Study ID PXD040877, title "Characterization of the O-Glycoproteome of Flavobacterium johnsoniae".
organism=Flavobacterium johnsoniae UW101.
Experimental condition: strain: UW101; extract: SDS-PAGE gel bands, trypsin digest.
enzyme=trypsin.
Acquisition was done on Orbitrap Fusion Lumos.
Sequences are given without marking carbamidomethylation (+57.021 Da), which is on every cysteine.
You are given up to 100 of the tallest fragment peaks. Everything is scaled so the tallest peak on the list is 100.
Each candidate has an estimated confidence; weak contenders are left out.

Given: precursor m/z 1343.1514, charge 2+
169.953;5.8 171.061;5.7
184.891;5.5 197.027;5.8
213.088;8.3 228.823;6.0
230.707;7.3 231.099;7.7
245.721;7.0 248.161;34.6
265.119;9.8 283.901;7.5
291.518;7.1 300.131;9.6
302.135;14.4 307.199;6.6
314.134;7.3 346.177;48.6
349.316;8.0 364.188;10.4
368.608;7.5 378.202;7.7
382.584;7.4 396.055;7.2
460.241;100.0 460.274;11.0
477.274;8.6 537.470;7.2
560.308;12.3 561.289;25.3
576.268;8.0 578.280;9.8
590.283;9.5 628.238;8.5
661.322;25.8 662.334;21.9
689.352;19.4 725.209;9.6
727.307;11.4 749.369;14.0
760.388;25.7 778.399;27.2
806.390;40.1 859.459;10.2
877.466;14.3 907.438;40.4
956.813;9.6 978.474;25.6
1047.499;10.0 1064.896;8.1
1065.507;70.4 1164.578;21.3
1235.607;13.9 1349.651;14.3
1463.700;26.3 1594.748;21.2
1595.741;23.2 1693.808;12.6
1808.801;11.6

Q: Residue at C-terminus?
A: Lysine [K].

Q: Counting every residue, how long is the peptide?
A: A total of 26 residues.

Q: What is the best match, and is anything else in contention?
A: VTYLTEAVDVMNNAVSATGSTTPDTK
How sure: near certain, 99%

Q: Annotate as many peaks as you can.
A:
ion	m/z
int(PD)	213.088
int(TE)	231.099
y_2	248.161
int(TY)	265.119
int(NNA)	300.131
int(TEA)	302.135
int(TPD)	314.134
b_3-H2O	346.177
b_3	364.188
int(TYL)	378.202
y_4	460.241
b_4	477.274
b_5-H2O	560.308
y_5	561.289
y_6	662.334
b_6-H2O	689.352
y_7	749.369
b_7-H2O	760.388
b_7	778.399
y_8	806.390
b_8-H2O	859.459
b_8	877.466
y_9	907.438
y_10	978.474
y_11-H2O	1047.499
y_11	1065.507
y_12	1164.578
y_13	1235.607
y_14	1349.651
y_15	1463.700
y_16	1594.748
y_16 isotope	1595.741
y_17	1693.808

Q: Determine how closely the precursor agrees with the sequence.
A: The deviation from the calculated m/z of 1343.1498 is +1.2 ppm.

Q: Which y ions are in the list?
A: y2, y4, y5, y6, y7, y8, y9, y10, y11, y12, y13, y14, y15, y16 and y17.

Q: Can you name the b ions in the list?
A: b3, b4, b7 and b8.

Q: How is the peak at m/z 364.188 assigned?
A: m/z 364.188 is labelled b_3, which refers to the first 3 residues (VTY), charge 1+.